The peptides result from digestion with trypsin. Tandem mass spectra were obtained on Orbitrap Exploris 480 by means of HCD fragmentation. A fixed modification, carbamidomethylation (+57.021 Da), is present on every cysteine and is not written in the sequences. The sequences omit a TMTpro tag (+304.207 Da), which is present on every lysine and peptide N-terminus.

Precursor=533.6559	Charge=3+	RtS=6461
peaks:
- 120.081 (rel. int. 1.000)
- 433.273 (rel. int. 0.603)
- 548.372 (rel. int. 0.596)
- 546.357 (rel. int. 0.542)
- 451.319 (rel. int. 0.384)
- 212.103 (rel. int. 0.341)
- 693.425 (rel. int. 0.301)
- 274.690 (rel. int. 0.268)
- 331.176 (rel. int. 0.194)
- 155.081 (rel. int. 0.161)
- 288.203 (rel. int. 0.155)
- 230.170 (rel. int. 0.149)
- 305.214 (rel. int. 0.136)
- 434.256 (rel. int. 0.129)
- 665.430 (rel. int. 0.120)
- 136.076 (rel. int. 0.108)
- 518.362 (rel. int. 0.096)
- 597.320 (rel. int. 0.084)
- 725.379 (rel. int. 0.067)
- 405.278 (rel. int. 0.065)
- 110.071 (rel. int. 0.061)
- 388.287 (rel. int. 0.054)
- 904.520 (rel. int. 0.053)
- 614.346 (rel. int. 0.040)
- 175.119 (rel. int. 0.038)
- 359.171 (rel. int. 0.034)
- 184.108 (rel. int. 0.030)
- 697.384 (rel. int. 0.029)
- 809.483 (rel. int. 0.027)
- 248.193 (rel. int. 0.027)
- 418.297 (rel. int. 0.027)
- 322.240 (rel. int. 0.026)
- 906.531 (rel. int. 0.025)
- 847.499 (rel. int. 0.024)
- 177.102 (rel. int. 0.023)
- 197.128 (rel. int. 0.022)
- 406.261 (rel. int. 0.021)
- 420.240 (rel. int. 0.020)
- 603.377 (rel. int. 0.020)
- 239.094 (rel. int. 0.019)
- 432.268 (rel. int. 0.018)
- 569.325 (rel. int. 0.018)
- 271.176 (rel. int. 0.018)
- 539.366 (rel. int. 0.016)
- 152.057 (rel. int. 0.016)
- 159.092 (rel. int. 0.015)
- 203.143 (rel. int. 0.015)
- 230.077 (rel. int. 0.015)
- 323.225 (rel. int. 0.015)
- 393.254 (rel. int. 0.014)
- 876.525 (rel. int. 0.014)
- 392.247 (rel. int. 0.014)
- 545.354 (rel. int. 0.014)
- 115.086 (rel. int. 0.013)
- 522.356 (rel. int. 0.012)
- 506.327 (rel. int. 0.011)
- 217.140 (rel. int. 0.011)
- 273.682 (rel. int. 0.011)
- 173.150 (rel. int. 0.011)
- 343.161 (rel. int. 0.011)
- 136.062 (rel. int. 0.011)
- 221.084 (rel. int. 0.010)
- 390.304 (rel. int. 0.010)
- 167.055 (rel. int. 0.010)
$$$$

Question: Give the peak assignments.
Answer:
y1 +K 451.319
y2 +P 548.372
y2^2+ 274.690
y5 +GGF 809.483
y6 +P 906.531
b1 +Q 433.273
b2 +L 546.357
b3 +F 693.425
b5 +PG 847.499
b6 +G 904.520
a1 405.278
a2 518.362
a3 665.430
a6 876.525
internal-PG 155.081
internal-PGG 212.103
internal-FPGG 359.171
Imm-F 120.081
whole tag 305.214

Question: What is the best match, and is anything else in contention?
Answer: {"QLFPGGFPK": "99%"}

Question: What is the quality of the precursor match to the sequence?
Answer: The error is -1.2 ppm relative to the theoretical m/z of 533.6565.

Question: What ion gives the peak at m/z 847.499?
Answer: The signal at m/z 847.499 is annotated b5: the first 5 residues (QLFPG), charge 1+.

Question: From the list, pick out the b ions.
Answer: b1, b2, b3, b5 and b6.

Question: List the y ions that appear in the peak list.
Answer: y1, y2, y5 and y6.